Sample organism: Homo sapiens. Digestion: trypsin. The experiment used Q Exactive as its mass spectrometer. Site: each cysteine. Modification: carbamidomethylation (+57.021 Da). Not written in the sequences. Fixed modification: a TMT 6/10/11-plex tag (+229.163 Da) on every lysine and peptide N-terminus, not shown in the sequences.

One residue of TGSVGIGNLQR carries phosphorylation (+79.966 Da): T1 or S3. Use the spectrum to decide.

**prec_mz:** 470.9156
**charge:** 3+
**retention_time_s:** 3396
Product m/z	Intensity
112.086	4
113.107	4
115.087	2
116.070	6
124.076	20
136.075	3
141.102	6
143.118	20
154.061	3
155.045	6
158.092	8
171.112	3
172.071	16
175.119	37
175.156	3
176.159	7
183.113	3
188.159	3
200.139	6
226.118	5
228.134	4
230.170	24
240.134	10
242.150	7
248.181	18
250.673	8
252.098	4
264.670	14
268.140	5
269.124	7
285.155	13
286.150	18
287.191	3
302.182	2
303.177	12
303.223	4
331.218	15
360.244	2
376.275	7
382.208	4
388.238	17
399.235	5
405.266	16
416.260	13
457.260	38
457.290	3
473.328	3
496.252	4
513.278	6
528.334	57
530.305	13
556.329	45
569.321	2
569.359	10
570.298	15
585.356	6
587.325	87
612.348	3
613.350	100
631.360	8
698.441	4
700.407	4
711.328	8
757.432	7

The location is S3: TGS(+79.97)VGIGNLQR. The site that agrees with b1 at 331.218 and b2 at 388.238 is S3 and not T1.

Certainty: 0.99
Fragment matches:
- 112.086: Imm-R-17
- 143.118: GI-28 internal
- 158.092: y1-17
- 171.112: GI internal
- 172.071: GN internal
- 175.119: y1
- 200.139: NL-28 internal
- 228.134: NL internal
- 230.170: whole tag
- 242.150: LQ internal
- 285.155: IGN internal
- 286.150: y2-17
- 303.177: y2
- 303.223: a1
- 331.218: b1
- 360.244: a2
- 388.238: b2
- 399.235: y3-17
- 416.260: y3
- 457.260: b3-98
- 513.278: y4-17
- 530.305: y4
- 556.329: b4-98
- 570.298: y5-17
- 587.325: y5
- 613.350: b5-98
- 700.407: y6
- 711.328: b5
- 757.432: y7